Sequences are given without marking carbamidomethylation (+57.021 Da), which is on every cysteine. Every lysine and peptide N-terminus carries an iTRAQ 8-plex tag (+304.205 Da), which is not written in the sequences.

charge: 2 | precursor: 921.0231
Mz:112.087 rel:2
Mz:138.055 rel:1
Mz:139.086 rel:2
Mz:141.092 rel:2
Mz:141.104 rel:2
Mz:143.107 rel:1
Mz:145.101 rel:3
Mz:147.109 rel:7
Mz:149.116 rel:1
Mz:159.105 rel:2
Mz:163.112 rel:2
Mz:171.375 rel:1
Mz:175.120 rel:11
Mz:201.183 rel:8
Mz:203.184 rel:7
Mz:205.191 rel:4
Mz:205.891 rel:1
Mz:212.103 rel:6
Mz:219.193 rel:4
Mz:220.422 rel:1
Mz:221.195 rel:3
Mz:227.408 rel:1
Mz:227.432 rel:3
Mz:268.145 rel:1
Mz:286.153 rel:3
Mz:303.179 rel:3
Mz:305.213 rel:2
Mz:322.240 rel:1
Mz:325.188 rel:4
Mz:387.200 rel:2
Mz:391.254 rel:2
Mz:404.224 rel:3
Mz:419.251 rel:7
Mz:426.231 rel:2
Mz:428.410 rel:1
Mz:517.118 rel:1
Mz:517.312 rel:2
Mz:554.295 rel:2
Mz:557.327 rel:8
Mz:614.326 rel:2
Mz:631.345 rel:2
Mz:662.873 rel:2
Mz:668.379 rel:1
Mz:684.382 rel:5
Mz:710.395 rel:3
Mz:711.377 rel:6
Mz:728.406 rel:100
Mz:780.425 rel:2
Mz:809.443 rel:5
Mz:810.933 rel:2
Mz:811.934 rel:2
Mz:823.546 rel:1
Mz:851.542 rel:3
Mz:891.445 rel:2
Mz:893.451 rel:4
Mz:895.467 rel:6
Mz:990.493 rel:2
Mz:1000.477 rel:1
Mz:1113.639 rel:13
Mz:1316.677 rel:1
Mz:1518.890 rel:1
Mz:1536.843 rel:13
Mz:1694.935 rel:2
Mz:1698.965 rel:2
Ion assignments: 175.120 is y1+ +R, 303.179 is y2+ +Q, 404.224 is y3+ +T, 517.312 is y4+ +L, 631.345 is y5+ +N, 728.406 is y6+ +P, 990.493 is y8+ +FD, 419.251 is b1+ +N, 851.542 is b2+ +K, 1113.639 is b4+ +FD, 662.873 is b6++ +PN, 286.153 is y2-NH3+, 387.200 is y3-NH3+, 614.326 is y5-NH3+, 710.395 is y6-H2O+, 711.377 is y6-NH3+, 391.254 is a1+, 823.546 is a2+, 212.103 is int. PN, 325.188 is int. PNL, 426.231 is int. PNLT, 112.087 is immonium R-NH3, 305.213 is tag ion
Call: NKFDPNLTQR (0.99)
Modifications: only the fixed ones
Matched intensity: 60%
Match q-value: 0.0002
Observed mass: 1840.032 Da
Stretches of unproven order: F3-D4

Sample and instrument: The sample analysed here came from Capra hircus. Sample conditions: strain: Anhui white goat; material: ovary; itraq mix: prepubertal and pubertal ovaries. The digest was prepared with trypsin. For these measurements the instrument was Q Exactive HF.